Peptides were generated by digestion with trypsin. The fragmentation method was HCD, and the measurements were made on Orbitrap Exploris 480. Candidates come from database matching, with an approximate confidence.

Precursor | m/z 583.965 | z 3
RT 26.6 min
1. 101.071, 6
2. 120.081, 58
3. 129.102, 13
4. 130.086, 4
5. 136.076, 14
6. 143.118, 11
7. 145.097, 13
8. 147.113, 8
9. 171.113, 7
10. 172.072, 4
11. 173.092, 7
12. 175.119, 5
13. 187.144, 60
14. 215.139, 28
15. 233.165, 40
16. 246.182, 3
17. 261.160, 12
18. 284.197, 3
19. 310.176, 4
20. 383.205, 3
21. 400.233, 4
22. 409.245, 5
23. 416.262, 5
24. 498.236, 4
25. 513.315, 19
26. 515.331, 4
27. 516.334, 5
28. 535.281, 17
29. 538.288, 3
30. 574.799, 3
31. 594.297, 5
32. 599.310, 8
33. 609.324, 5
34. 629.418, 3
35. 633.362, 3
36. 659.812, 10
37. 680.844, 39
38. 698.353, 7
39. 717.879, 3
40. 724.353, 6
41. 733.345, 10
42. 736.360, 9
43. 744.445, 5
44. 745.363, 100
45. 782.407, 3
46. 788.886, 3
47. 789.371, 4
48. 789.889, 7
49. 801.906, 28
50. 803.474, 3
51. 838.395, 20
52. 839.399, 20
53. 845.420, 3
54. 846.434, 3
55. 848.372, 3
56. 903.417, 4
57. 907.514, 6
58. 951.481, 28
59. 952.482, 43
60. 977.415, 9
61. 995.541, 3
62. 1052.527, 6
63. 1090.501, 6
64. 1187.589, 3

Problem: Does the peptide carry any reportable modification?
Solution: No reportable modification.

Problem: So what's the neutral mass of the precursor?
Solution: Subtract 1.00728 from the m/z and multiply the result by 3: 1748.873 Da.

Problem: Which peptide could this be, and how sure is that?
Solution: FLEYQPMRGDIPQR
Estimated confidence: 0.99
Not ruled out: none close

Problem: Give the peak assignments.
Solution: 745.363: y12^2; 120.081: immonium F; 233.165: a2; 680.844: y11^2; 801.906: y13^2; 513.315: y4; 535.281: y9^2; 136.076: immonium Y; 261.160: b2; 736.360: y12-H2O^2; 599.310: y10^2; 101.071: immonium Q; 724.353: b12^2; 1052.527: y9-NH3; 175.119: y1; 400.233: y3; 383.205: y3-NH3
Another precursor seems to contribute: TADGKGSTANFISGMYK (3+), giving 147.113: y1; 173.092: b2; 310.176: y2; 498.236: y4; 698.353: y6; 789.371: b9; 845.420: y7; 903.417: b10